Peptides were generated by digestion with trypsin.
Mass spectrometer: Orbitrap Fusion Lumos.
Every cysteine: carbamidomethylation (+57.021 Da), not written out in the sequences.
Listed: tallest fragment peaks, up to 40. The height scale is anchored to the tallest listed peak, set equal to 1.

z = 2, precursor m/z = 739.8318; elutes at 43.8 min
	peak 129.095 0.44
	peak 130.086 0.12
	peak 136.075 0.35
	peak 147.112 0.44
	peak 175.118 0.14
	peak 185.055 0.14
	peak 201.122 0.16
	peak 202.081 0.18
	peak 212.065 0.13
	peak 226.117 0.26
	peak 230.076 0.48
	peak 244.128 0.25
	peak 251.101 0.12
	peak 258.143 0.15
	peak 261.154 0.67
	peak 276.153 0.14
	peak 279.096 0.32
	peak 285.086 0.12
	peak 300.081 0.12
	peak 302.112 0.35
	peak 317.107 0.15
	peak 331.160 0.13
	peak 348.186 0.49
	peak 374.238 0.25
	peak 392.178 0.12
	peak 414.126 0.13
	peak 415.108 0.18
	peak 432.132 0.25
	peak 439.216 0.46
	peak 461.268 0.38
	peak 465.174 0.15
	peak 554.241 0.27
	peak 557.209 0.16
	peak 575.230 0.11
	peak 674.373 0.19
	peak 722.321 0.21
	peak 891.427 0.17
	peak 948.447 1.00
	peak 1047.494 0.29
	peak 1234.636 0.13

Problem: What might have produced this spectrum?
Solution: DNSDVGGCGGSVINK
Confidence: confident
Other contenders: none

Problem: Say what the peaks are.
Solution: 130.086 is y1-NH3 | 147.112 is y1 | 202.081 is a2 | 212.065 is b2-H2O | 230.076 is b2 | 244.128 is y2-NH3 | 261.154 is y2 | 300.081 is b3-NH3 | 317.107 is b3 | 374.238 is y3 | 414.126 is b4-H2O | 415.108 is b4-NH3 | 432.132 is b4 | 674.373 is y7 | 891.427 is y9 | 948.447 is y10

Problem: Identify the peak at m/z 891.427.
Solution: The peak at m/z 891.427 is the ion y9, which here means the last 9 residues (GCGGSVINK), charge 1+.

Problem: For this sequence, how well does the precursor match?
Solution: The error is +1.6 ppm relative to the theoretical m/z of 739.8306.